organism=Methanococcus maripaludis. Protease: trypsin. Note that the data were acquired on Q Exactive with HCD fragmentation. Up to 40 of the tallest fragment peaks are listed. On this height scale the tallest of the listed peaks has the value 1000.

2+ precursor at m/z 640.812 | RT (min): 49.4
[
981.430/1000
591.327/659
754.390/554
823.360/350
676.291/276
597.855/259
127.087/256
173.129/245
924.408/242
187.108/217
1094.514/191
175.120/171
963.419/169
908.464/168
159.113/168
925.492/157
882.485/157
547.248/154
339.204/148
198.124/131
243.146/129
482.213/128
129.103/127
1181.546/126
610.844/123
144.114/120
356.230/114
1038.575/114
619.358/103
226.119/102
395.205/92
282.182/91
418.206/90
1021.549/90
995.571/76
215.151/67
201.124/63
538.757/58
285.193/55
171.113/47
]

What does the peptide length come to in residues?
Number of residues: 11.

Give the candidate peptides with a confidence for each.
VSIGTFEENER (confidence 0.99)

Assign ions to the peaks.
159.113 [a2]; 171.113 [internal IG]; 173.129 [internal SI-28]; 175.120 [y1]; 187.108 [b2]; 201.124 [internal SI]; 282.182 [b3-18]; 339.204 [b4-18]; 418.206 [y3]; 482.213 [y8-18(2+)]; 538.757 [y9-18(2+)]; 547.248 [y4]; 676.291 [y5]; 823.360 [y6]; 924.408 [y7]; 963.419 [y8-18]; 981.430 [y8]; 1094.514 [y9]; 1181.546 [y10]

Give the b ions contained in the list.
b2.

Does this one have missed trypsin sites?
No site was missed.